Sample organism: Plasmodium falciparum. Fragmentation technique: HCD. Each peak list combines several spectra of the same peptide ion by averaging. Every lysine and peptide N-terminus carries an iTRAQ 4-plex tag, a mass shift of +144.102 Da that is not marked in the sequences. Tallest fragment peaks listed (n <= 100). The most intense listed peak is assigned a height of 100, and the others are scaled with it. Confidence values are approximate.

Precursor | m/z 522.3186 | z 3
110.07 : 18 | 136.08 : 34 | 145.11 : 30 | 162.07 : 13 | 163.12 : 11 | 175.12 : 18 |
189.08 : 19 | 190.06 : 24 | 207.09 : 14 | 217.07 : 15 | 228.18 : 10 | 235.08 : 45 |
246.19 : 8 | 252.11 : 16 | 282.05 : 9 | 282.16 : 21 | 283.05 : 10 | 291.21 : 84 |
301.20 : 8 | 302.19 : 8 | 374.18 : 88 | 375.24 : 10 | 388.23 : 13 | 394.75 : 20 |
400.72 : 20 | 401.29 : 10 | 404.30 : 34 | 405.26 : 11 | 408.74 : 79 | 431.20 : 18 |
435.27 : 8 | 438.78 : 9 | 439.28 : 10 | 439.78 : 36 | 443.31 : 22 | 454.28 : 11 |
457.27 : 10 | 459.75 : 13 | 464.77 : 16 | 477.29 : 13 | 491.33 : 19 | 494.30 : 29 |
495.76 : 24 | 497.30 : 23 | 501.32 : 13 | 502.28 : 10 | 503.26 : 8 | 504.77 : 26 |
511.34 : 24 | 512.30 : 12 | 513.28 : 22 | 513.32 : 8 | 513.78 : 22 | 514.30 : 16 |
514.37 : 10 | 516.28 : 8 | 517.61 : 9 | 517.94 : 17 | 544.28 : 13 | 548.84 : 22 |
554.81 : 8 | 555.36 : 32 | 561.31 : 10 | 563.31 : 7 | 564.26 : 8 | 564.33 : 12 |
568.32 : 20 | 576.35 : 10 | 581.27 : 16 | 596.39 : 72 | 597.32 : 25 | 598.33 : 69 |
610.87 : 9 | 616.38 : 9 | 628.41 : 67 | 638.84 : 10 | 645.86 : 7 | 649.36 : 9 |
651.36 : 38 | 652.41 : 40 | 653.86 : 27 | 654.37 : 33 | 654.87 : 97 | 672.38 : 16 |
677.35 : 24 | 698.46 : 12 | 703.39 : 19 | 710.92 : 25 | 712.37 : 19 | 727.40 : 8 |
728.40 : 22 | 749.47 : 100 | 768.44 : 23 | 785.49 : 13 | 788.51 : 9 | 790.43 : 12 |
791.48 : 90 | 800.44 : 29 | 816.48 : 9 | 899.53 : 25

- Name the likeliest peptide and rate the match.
  GGDGIKPPPIIGR - 99%

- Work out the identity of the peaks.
  145.11 cleaved tag | 175.12 y1 | 374.18 b3 | 375.24 y7++ | 405.26 int PPPI | 408.74 b6++ | 431.20 b4 | 443.31 int GIK | 457.27 b7++ | 511.34 y8++ | 516.28 a5 | 544.28 b5 | 555.36 y5 | 596.39 y10++ | 610.87 b10++ | 652.41 y6 | 749.47 y7 | 816.48 b6

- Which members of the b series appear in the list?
  b3, b4, b5, b6, b7 and b10.

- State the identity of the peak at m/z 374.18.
  At m/z 374.18 the ion is b3, which denotes the first 3 residues (GGD), charge 1+.

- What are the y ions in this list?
  y1, y5, y6, y7, y8 and y10.